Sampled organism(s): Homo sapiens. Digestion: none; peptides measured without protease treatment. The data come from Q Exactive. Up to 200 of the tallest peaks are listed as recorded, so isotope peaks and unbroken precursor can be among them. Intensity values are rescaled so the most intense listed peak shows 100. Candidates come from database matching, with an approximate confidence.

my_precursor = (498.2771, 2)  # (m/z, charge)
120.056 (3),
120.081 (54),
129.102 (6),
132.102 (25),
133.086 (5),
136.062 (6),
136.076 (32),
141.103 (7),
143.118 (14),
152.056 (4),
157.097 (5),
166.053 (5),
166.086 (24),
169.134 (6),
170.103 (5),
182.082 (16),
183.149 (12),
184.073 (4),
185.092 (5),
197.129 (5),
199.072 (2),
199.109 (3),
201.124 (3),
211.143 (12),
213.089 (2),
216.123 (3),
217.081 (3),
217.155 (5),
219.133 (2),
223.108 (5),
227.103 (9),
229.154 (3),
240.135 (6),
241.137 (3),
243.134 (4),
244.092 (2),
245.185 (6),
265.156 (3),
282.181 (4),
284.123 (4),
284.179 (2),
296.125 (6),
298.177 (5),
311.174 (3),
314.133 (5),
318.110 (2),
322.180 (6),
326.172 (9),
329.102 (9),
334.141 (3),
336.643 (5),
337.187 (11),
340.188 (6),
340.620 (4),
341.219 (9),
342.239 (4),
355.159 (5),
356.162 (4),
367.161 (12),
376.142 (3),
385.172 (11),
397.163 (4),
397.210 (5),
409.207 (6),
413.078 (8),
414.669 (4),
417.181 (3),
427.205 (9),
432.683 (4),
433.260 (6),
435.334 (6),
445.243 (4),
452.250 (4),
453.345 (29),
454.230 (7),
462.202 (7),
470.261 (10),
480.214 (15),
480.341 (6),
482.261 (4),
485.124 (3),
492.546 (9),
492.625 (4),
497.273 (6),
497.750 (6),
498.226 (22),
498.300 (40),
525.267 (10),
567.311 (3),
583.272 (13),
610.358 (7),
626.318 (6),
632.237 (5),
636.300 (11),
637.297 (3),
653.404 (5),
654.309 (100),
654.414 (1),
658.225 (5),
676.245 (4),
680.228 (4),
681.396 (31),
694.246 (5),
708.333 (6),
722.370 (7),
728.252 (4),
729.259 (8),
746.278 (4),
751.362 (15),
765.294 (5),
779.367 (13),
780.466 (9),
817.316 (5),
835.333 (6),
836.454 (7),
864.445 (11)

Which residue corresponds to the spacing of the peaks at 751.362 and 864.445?
The step is 113.083; leucine or isoleucine (L/I) has residue mass 113.084 and matches it.

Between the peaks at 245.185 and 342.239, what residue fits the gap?
Peak-to-peak difference 97.054; matches proline (P), residue mass 97.053.

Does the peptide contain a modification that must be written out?
No, nothing to report.

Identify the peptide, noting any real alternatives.
APLDQEPLL (95%)

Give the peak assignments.
- y1 +L, 132.102
- y2 +L, 245.185
- y3 +P, 342.239
- b3 +APL, 282.181
- b4 +D, 397.210
- b5 +Q, 525.267
- b6 +E, 654.309
- b7 +P, 751.362
- b8 +L, 864.445
- b6-H2O, 636.300
- a2, 141.103
- a5, 497.273
- a6, 626.318
- a8, 836.454
- int PLD, 326.172
- int EPL, 340.188
- int QEP, 355.159
- int PLDQ, 454.230
- int PLDQE, 583.272

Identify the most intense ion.
Identity of m/z 654.309: b6 - the first 6 residues (APLDQE), charge 1+.

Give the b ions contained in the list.
b3, b4, b5, b6, b7 and b8.

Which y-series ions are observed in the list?
y1, y2 and y3.

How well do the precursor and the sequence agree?
Theoretical m/z 498.2740; mass error +6.2 ppm.